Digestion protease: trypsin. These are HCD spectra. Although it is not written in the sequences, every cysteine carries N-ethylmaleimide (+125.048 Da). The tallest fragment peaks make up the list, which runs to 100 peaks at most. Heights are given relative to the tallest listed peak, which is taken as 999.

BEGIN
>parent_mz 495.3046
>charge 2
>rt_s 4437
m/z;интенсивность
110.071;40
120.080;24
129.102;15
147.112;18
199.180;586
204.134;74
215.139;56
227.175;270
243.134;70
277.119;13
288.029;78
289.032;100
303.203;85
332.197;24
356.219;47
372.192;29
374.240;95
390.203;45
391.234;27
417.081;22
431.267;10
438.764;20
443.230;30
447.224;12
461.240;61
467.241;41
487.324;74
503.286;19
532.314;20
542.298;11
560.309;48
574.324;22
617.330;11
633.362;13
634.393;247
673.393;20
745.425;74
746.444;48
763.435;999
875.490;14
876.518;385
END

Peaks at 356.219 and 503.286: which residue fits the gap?
That is a gap of 147.067, so it matches phenylalanine (F) (residue mass 147.068).

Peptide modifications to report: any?
None to report.

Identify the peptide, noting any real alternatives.
1. ILEFLAVGK, probability 0.99

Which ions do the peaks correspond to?
120.080 [immonium F] | 129.102 [y1-H2O] | 147.112 [y1] | 199.180 [a2] | 204.134 [y2] | 215.139 [internal-LE-CO] | 227.175 [b2] | 243.134 [internal-LE] | 277.119 [internal-EF] | 303.203 [y3] | 332.197 [internal-FLA] | 356.219 [b3] | 372.192 [internal-LEF-H2O] | 374.240 [y4] | 390.203 [internal-LEF] | 431.267 [internal-FLAV] | 438.764 [y8^2+] | 461.240 [internal-EFLA] | 487.324 [y5] | 503.286 [b4] | 634.393 [y6] | 745.425 [y7-H2O] | 763.435 [y7] | 876.518 [y8]

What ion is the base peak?
What appears at m/z 763.435 is y7, namely the last 7 residues (EFLAVGK), charge 1+.

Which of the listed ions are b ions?
b2, b3 and b4.

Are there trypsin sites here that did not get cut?
None were missed.

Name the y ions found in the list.
y1, y2, y3, y4, y5, y6, y7 and y8.